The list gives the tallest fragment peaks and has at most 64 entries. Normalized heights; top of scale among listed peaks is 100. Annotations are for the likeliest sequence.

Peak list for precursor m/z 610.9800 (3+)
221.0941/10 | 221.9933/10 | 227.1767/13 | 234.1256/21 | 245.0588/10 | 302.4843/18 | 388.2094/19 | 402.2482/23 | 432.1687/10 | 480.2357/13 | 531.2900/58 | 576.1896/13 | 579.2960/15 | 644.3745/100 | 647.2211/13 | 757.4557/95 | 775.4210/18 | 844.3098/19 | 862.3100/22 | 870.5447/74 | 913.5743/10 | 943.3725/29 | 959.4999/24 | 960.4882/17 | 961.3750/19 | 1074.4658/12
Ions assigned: {"y3 +NLR": 402.2482, "y4 +E": 531.2900, "y5 +L": 644.3745, "y6 +L": 757.4557, "y7 +I": 870.5447, "b5": 576.1896, "b6 +A": 647.2211, "b9 +AGS": 862.3100, "b10 +V": 961.3750, "b11 +I": 1074.4658, "b9-H2O": 844.3098, "b10-H2O": 943.3725, "internal IL": 227.1767}
Possible sequences:
  AC[+119.0041]ANPAAGSVILLENLR (prob. 0.80)
Neutral mass: 1829.918 Da

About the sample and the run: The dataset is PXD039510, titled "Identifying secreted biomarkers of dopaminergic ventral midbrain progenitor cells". Organism: Homo sapiens. Proteins were cut into peptides with trypsin. Peptides were fragmented with HCD.